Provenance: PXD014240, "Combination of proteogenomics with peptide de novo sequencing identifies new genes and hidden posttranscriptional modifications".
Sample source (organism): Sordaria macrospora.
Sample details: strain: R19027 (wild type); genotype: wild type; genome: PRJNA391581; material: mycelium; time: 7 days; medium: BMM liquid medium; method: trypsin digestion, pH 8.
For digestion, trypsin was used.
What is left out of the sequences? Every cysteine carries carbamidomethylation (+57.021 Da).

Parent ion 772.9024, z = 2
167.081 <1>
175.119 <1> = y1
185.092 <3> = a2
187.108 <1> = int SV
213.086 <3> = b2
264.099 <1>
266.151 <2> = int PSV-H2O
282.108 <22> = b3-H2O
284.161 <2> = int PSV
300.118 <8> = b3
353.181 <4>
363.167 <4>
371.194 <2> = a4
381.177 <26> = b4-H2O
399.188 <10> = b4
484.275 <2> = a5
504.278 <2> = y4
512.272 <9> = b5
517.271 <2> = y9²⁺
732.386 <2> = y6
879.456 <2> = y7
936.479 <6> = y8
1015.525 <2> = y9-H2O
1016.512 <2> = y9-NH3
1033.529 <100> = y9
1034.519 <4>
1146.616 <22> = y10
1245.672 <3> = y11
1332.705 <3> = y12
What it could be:
1. DPSVIPGFVEELSR, confident, 99%
Modifications: none
Formula: C69H109N17O23
Calculated monoisotopic mass: 1543.7882 Da
Error: +1.3 ppm
Protein match: Cytochrome P450 55A2 (SMACR_06378, A0A8S8ZM84)
Protein positions: 310-323
Observed mass: 1543.790 Da